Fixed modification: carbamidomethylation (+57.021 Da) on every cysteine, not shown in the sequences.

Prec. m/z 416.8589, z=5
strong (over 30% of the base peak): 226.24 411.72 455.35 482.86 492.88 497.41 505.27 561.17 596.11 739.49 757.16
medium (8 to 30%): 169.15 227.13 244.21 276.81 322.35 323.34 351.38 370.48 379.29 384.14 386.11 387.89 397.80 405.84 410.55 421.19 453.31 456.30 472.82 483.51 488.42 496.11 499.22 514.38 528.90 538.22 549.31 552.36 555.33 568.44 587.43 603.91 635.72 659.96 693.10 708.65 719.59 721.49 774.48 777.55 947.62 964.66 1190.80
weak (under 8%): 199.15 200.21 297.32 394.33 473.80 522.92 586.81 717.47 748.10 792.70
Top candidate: LSAKPAPPKPEPKPKKAAPK, high
Modified residues: none
Formula: C97H166N26O24
Error: +0.6 ppm
Order not shown by the fragments: L1-A3, P10-E11, P12-K13, P14-K15, P19-K20
Ion assignments:
- 226.24: y2-18
- 244.21: y2
- 297.32: y3-18
- 370.48: y7^2
- 386.11: y4
- 397.80: y11^3
- 472.82: y13^3
- 482.86: y9^2
- 497.41: b5
- 505.27: y14^3
- 514.38: y5
- 528.90: y15^3
- 561.17: y16^3
- 568.44: b6
- 586.81: y11-18^2
- 596.11: y11^2
- 603.91: y17^3
- 659.96: y12^2
- 708.65: y13^2
- 721.49: y7-18
- 739.49: y7
- 748.10: y14-18^2
- 757.16: y14^2
- 792.70: y15^2
- 947.62: y9-17
- 964.66: y9
- 1190.80: y11

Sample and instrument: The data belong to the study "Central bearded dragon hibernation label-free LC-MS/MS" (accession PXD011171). The biological material was derived from Pogona vitticeps. Peptides were produced with trypsin as the protease. Recorded on Orbitrap Fusion Lumos. Fragment masses are of low resolution, good to about 0.5 m/z.